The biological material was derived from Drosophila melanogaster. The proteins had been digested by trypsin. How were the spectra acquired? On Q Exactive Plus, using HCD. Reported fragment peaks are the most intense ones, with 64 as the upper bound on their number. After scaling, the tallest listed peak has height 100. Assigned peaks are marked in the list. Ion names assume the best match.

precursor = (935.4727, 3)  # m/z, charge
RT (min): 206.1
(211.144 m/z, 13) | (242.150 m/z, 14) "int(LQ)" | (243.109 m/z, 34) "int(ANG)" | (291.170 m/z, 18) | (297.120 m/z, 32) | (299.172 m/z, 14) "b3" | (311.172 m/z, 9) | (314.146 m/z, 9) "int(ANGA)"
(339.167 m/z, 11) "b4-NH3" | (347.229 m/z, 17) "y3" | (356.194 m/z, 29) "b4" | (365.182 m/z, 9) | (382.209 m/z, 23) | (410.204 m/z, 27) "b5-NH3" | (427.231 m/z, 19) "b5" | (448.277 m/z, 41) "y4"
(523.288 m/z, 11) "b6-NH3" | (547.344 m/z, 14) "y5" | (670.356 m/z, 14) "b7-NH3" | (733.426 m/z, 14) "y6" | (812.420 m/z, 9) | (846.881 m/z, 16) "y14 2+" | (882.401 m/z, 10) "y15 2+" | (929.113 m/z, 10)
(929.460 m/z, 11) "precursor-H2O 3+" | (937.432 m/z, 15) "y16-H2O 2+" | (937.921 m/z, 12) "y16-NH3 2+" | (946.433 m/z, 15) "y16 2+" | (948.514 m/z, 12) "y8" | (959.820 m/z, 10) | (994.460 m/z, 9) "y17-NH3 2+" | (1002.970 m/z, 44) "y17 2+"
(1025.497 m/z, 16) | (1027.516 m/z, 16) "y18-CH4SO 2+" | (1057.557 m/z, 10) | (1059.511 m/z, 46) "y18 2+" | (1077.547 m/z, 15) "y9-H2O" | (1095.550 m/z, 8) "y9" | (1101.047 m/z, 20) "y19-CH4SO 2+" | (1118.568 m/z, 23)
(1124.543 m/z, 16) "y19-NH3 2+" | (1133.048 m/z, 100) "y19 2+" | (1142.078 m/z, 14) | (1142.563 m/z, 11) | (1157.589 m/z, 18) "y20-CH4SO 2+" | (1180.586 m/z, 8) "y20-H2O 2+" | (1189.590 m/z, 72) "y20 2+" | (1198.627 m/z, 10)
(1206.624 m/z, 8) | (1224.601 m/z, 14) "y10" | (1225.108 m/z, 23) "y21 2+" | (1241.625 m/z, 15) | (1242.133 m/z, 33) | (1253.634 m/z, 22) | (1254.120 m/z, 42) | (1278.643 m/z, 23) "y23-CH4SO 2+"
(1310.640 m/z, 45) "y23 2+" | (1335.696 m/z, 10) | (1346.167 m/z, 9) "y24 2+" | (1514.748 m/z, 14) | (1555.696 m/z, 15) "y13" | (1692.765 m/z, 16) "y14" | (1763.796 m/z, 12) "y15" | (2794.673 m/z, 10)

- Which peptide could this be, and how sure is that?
  LANGALFLLQAHDDTEM[+15.9949]SQWVTSLK (prob. 0.99)

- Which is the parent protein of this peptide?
  Spectrin beta chain (beta-Spec, Q00963), residues 2231 to 2255; number of other genes with the same peptide: 1.

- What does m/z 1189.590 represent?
  m/z 1189.590 is assigned as y20 2+, that is, the last 20 residues (LFLLQAHDDTEMSQWVTSLK), charge 2+.

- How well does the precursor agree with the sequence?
  Error in ppm: +4.0 (calculated m/z 935.4690).

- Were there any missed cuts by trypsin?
  The peptide contains none.